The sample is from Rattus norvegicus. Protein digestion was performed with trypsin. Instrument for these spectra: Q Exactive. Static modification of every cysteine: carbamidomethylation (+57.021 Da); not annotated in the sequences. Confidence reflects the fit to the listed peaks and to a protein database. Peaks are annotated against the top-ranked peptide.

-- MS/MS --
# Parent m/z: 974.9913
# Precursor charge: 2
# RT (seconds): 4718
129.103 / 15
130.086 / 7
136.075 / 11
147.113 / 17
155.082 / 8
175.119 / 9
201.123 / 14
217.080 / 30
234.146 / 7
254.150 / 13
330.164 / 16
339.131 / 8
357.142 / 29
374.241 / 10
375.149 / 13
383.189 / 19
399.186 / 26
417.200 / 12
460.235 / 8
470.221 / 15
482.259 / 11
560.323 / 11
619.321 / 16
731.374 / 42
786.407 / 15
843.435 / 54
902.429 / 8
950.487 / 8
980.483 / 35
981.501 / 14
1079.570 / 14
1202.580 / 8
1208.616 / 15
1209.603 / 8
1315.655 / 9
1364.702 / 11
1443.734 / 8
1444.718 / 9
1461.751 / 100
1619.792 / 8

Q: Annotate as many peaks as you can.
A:
129.103: y1-H2O
130.086: y1-NH3
147.113: y1
155.082: internal PG
201.123: internal IS
217.080: b2
254.150: internal PGV
330.164: b3
374.241: y3
399.186: b4-H2O
417.200: b4
470.221: b5-H2O
482.259: internal PGVEV
560.323: y4
619.321: internal PGVEVH
731.374: y13²⁺
786.407: y6
843.435: y7
980.483: y8
1079.570: y9
1208.616: y10
1364.702: y12
1443.734: y13-H2O
1444.718: y13-NH3
1461.751: y13
1619.792: y15

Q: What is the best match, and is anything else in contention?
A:
#1 TDISAPGVEVHGPEWNLK (prob. 99%)

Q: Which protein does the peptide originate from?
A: AHNAK nucleoprotein (Ahnak, A0ABK0LFP9), residues 647 to 664.

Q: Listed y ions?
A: y1, y3, y4, y6, y7, y8, y9, y10, y12, y13 and y15.

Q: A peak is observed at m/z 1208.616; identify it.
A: At m/z 1208.616 the ion is y10, which denotes the last 10 residues (EVHGPEWNLK), charge 1+.